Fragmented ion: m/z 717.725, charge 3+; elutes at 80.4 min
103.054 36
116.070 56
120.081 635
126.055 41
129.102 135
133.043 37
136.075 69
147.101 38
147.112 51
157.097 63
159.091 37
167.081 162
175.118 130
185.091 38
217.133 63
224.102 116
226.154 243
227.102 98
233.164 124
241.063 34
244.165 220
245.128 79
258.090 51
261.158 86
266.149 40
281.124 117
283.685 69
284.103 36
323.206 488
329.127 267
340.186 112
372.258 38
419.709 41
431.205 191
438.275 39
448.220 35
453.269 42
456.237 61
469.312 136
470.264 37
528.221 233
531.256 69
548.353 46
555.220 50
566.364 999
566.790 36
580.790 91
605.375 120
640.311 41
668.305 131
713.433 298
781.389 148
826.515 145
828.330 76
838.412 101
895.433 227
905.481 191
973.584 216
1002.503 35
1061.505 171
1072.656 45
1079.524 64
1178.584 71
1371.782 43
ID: C(+57.02)PAPELLGGPSVFLFPPKPK (95%)
Elemental formula: C103H159N23O25S
Theoretical neutral mass: 2150.1598 Da
Measured neutral mass: 2150.153 Da
Residues whose order the peaks leave open: C1-P2, P4-E5, P10-S11
Annotated peaks:
103.054 36 ?
116.070 56 ?
120.081 635 immonium F
126.055 41 ?
129.102 135 y1-H2O
133.043 37 a1
136.075 69 ?
147.101 38 ?
147.112 51 y1
157.097 63 int PS-CO
159.091 37 ?
167.081 162 int PS-H2O
175.118 130 ?
185.091 38 int PS
217.133 63 int FP-CO
224.102 116 ?
226.154 243 y2-H2O
227.102 98 int PE
233.164 124 int FL-CO
241.063 34 ?
244.165 220 y2
245.128 79 int FP
258.090 51 b2
261.158 86 int FL
266.149 40 int PAP
281.124 117 ?
283.685 69 y5^2
284.103 36 ?
323.206 488 int PPK
329.127 267 b3
340.186 112 int PEL
372.258 38 y3
419.709 41 ?
431.205 191 ?
438.275 39 ?
448.220 35 ?
453.269 42 int PELL
456.237 61 ?
469.312 136 y4
470.264 37 ?
528.221 233 ?
531.256 69 ?
548.353 46 ?
555.220 50 b5
566.364 999 y5
566.790 36 ?
580.790 91 ?
605.375 120 ?
640.311 41 a6
668.305 131 b6
713.433 298 y6
781.389 148 b7
826.515 145 y7
828.330 76 ?
838.412 101 b8
895.433 227 b9
905.481 191 ?
973.584 216 y8
1002.503 35 ?
1061.505 171 b11-H2O
1072.656 45 y9
1079.524 64 b11
1178.584 71 b12
1371.782 43 ?

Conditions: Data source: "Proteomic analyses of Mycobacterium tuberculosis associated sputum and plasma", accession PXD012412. Organisms in this study: Mycobacterium tuberculosis and Homo sapiens. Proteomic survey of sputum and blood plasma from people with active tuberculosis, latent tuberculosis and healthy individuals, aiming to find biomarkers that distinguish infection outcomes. Sample conditions: extract: FASP tryptic digest. Peptides were generated by digestion with trypsin. Measured on Q Exactive (HCD).